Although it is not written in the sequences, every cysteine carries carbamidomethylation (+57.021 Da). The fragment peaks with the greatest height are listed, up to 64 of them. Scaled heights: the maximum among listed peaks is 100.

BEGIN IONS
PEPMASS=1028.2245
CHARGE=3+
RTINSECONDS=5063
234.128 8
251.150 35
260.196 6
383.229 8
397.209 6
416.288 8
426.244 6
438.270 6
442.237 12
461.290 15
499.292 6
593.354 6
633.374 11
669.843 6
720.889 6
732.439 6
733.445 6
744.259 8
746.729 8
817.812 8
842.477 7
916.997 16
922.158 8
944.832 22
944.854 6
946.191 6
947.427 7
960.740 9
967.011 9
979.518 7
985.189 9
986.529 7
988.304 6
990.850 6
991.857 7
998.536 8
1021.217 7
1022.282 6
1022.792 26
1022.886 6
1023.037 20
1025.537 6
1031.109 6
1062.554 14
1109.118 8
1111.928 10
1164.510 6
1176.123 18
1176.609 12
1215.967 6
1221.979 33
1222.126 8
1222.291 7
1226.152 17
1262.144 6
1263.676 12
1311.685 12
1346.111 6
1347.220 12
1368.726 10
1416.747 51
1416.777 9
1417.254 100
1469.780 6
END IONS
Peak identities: b2 = 251.150, y2 = 260.196, y4 = 416.288, b4 = 461.290, y10^2 = 593.354, b12^2 = 669.843, y25^3 = 944.832, y18^2 = 1062.554, y23^2 = 1311.685, y25^2 = 1416.747, y25^2 M+1 = 1417.254
Likeliest peptide: IHPISAVQIEYSPFSLDIEREEIGVLK - 90%
Modified residues: none | Elemental formula: C141H224N34O43 | Calculated mass: 3081.6387 Da | Precursor error: +4.2 ppm | Share of listed intensity explained: 36% | Neutral mass: 3081.652 Da | Order not fixed by the main ion series: I1-H2, P3-I4, S5-I9, E10-S12, P13-D17, I18-I23, G24-V25, L26-K27

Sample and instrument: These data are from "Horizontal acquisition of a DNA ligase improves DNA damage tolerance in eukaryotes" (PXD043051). Origin (species): Adineta vaga. The digest was prepared with trypsin. What were the spectra measured on? timsTOF Pro.